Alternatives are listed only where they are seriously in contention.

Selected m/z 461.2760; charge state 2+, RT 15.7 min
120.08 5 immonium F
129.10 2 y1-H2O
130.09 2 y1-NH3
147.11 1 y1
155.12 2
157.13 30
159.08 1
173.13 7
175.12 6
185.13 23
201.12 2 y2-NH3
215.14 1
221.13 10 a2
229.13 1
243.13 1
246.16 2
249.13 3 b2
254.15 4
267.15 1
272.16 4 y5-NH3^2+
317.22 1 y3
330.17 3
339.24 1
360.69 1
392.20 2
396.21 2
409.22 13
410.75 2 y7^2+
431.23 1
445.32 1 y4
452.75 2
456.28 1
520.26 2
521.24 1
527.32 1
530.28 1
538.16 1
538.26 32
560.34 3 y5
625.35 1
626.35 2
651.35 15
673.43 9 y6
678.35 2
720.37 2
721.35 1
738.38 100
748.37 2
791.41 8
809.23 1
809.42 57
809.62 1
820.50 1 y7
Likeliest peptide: TFLDKVAK (confidence 0.90)
PTMs: none; Molecular formula: C43H72N10O12; Share of listed intensity explained: 12%; Cleavages seen: 6 of 7; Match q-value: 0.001; Protein match: Uncharacterized protein (C3Y92_10805, A0A4P6HM43)
Likely co-fragmented peptide: IASIEYAR [z=2] - y1 175.12, b2 185.13, y2 246.16, y3 409.22, y4 538.26, y5 651.35, y6 738.38, y7 809.42

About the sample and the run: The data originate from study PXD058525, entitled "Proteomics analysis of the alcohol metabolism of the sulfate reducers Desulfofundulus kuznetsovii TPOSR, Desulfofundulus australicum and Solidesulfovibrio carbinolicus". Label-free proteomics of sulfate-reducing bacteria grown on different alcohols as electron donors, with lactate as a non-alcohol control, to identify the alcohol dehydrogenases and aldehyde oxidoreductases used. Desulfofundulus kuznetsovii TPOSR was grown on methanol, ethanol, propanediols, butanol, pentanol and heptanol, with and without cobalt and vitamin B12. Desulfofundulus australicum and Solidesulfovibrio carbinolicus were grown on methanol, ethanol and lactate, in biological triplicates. Sample conditions: material: cells; genotype: wild type; treatment: electron donor: ethanol; dose: 20 mM; medium: sulfate basal medium with cobalt and vitamin B12; time: mid-exponential phase. Proteolytic enzyme: trypsin. Acquisition details: instrument Orbitrap Exploris 480, fragmentation HCD.